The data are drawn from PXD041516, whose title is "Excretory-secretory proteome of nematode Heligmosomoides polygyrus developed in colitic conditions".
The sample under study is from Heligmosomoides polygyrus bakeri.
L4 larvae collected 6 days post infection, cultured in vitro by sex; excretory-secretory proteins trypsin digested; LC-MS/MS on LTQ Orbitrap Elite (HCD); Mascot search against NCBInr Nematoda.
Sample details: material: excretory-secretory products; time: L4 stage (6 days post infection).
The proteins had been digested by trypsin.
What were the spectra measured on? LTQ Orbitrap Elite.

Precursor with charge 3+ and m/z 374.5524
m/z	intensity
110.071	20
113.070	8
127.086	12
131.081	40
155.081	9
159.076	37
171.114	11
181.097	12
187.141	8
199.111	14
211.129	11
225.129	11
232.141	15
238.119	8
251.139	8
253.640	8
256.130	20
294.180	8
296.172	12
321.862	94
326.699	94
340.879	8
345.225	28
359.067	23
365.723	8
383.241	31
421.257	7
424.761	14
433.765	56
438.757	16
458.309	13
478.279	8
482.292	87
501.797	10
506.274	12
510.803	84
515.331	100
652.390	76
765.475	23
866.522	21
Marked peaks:
232.141 y2 +GR
345.225 y3 +I
458.309 y4 +L
515.331 y5 +G
652.390 y6 +H
326.699 y6²⁺
765.475 y7 +L
383.241 y7²⁺
866.522 y8 +T
433.765 y8²⁺
482.292 y9²⁺ +P
321.862 y9³⁺
510.803 y10²⁺ +G
159.076 b2 +TG
256.130 b3 +P
424.761 y8-H2O²⁺
501.797 y10-H2O²⁺
238.119 b3-H2O
131.081 a2
127.086 int. GP-CO
155.081 int. GP
171.114 int. GL
421.257 int. LHGL
506.274 int. PTLHG
110.071 imm(H)
Candidates, best first:
1. TGPTLHGLIGR 0.99
Modifications: none
Molecular formula: C49H84N16O14
Calculated mass: 1120.6353 Da
Mass error: +0.1 ppm
Share of listed intensity explained: 85%
Backbone bonds with an ion: 9 of 10
Protein's organism: Heligmosomoides polygyrus
Measured neutral mass: 1120.635 Da